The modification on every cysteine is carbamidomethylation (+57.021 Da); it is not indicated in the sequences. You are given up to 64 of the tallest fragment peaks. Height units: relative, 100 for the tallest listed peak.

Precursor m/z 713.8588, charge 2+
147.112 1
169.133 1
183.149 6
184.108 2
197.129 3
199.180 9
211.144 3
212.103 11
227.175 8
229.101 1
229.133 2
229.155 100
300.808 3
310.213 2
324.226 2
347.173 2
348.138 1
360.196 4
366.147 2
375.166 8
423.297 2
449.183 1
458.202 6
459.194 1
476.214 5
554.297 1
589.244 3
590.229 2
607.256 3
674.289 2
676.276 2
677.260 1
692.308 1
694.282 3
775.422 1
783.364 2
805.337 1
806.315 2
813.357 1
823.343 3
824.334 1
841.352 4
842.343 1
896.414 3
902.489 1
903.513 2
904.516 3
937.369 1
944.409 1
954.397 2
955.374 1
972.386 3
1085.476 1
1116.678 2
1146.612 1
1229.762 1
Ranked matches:
  IIPNYTMSFMPI (90%)
Modifications: none
Molecular formula: C67H103N13O17S2
Calculated mass: 1425.7036 Da
Intensity explained: 67%
Backbone bonds with an ion: 4 of 11
Protein: Cytochrome P450 2A2 (Cyp2a2, P15149)
Protein positions: 481-492
Protein's organism: Rattus norvegicus
Measured neutral mass: 1425.703 Da
Order not shown by the fragments: N4-F9, P11-I12
Peak identities: [(229.155, "y2+"), (360.196, "y3+"), (227.175, "b2+"), (324.226, "b3+"), (211.144, "y2-H2O+"), (1085.476, "y9-H2O+"), (199.180, "a2+"), (184.108, "int PN-CO"), (212.103, "int PN"), (229.101, "int MP"), (348.138, "int MSF-H2O"), (366.147, "int MSF"), (375.166, "int PNY"), (476.214, "int PNYT"), (607.256, "int PNYTM"), (694.282, "int PNYTMS")]

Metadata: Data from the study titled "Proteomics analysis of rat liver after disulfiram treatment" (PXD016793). Sample origin: Rattus norvegicus. Experimental condition: strain: Sprague-Dawley; material: liver; treatment: disulfiram; dose: 100 mg/kg body weight; medium: standard diet; time: 12 weeks. Cleavage enzyme: trypsin. Fragmentation was carried out by HCD, with Q Exactive as the instrument.